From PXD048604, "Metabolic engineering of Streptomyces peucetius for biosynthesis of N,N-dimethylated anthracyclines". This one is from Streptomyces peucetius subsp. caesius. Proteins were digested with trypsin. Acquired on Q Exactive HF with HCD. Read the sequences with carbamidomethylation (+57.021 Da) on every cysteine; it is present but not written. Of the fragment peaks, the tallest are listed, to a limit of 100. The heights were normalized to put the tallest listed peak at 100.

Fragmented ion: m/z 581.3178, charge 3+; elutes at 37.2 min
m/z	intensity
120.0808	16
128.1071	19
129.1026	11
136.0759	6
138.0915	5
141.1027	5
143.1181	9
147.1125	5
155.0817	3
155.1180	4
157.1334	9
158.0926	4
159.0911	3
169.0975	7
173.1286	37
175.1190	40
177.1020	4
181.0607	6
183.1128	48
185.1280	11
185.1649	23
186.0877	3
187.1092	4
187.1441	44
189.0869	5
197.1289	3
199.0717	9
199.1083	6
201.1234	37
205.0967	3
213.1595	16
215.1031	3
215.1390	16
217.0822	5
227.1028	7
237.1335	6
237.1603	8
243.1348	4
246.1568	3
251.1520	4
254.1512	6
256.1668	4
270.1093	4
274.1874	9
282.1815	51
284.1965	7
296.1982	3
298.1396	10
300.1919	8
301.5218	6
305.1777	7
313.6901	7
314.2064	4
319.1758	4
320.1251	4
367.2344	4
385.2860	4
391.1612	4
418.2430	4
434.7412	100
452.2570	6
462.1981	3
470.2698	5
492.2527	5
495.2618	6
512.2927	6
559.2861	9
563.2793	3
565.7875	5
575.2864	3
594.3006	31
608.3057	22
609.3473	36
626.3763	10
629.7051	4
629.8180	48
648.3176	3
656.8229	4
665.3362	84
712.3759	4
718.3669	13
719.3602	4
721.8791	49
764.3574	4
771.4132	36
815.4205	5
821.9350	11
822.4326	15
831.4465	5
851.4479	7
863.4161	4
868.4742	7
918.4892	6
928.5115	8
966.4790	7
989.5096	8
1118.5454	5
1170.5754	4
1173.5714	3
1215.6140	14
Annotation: 120.0808 = Imm-F | 157.1334 = internal IA-CO | 158.0926 = y1-NH3 | 173.1286 = a2 | 175.1190 = y1 | 177.1020 = internal GF-CO | 183.1128 = b2-H2O | 185.1280 = internal IA | 185.1649 = internal VI-CO | 186.0877 = internal GQ | 199.1083 = internal PT | 201.1234 = b2 | 205.0967 = internal GF | 213.1595 = internal VI | 256.1668 = internal IAA | 282.1815 = b3-H2O | 284.1965 = internal VIA | 296.1982 = internal TVI-H2O | 300.1919 = b3 | 305.1777 = y5-NH3^2 | 313.6901 = y5^2 | 314.2064 = internal TVI | 320.1251 = internal GFD | 391.1612 = internal AGFD | 434.7412 = y8^2 | 492.2527 = y9^2 | 512.2927 = y4-NH3 | 565.7875 = y10^2 | 594.3006 = y11^2 | 609.3473 = y5-NH3 | 626.3763 = y5 | 629.8180 = y12^2 | 656.8229 = y13-NH3^2 | 665.3362 = y13^2 | 721.8791 = y14^2 | 771.4132 = y15^2 | 821.9350 = y16^2 | 822.4326 = y16^2 13C | 851.4479 = y8-NH3 | 868.4742 = y8 | 966.4790 = y9-NH3 | 1170.5754 = y11-NH3
Likeliest peptide: VTVIAAGFDGGQPPTRR
How sure: 99%
Chemical formula: C76H124N24O23; Calculated mass: 1740.9271 Da; Error: +2.6 ppm; Explained intensity: 67%; Bond coverage: 11 of 16; Observed mass: 1740.932 Da; Residues the ladder does not order: G10-Q12, P13-R16